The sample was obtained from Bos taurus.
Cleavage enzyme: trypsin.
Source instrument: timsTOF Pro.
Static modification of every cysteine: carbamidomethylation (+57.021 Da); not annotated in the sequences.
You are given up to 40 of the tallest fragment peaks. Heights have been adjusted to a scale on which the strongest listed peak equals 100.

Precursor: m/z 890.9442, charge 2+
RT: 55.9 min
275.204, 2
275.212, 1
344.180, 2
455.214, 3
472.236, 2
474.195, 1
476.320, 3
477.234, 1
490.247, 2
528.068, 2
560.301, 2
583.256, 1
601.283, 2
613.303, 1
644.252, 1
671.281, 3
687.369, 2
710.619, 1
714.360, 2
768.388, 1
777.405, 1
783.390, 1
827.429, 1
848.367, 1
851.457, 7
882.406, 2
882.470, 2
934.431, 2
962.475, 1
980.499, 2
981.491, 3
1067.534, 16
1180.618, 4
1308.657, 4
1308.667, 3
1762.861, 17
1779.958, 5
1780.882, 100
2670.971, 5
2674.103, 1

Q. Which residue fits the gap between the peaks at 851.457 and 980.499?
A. The gap is 129.042, which matches glutamate (E), residue mass 129.043.

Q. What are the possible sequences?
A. ETLEQLSEFNDSLKK (0.99)

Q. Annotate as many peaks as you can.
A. 275.204 is y2; 851.457 is y7; 980.499 is y8; 1067.534 is y9; 1180.618 is y10; 1308.667 is y11; 344.180 is b3; 601.283 is b5; 714.360 is b6; 687.369 is y6-NH3; 962.475 is y8-H2O; 455.214 is b4-H2O; 783.390 is b7-H2O; 1780.882 is precursor; 472.236 is TLEQ internal; 477.234 is LSEF internal

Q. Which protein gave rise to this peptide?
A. Protein LZIC (LZIC, Q3SZ96), residues 45 to 59.

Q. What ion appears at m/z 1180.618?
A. For m/z 1180.618, the assignment is y10: the last 10 residues (LSEFNDSLKK), charge 1+.

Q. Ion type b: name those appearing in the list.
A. b3, b5 and b6.

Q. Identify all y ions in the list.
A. y2, y7, y8, y9, y10 and y11.